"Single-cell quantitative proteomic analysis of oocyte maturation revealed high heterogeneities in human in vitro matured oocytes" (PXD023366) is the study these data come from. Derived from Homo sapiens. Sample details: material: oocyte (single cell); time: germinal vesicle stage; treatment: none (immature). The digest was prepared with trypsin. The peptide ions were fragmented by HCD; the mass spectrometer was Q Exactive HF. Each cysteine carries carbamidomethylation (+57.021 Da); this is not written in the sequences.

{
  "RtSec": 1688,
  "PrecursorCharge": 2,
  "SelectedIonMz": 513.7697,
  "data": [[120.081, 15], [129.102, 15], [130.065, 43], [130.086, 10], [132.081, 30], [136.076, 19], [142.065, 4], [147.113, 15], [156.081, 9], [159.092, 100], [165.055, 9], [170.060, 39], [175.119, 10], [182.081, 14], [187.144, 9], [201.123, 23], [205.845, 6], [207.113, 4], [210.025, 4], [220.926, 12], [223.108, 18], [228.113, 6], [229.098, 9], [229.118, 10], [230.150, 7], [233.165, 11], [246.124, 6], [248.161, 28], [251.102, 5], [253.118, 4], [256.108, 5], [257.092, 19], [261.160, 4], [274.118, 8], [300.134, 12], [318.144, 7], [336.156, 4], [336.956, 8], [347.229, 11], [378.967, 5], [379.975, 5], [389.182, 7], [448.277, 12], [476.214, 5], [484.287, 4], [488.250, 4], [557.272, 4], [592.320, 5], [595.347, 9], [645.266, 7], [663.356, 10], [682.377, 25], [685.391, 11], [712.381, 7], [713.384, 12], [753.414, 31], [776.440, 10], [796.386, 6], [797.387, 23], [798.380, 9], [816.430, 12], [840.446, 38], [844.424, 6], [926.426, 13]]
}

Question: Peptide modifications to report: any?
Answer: No reportable modification.

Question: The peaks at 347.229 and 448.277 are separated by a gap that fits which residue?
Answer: The gap comes to 101.048. The residue that fits is threonine (T), residue mass 101.048.

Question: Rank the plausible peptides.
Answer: WSASFTVTK
Est. probability: 99%
Runners-up: none

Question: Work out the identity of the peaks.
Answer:
147.113  y1
248.161  y2
347.229  y3
448.277  y4
595.347  y5
682.377  y6
753.414  y7
840.446  y8
274.118  b2
129.102  y1-H2O
130.086  y1-NH3
230.150  y2-H2O
256.108  b2-H2O
246.124  a2
318.144  int. SFT-H2O
336.156  int. SFT
120.081  Imm-F
159.092  Imm-W

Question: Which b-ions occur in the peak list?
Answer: b2.

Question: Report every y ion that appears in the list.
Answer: y1, y2, y3, y4, y5, y6, y7 and y8.

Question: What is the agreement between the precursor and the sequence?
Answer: The calculated m/z comes out at 513.7664, for an error of +6.5 ppm.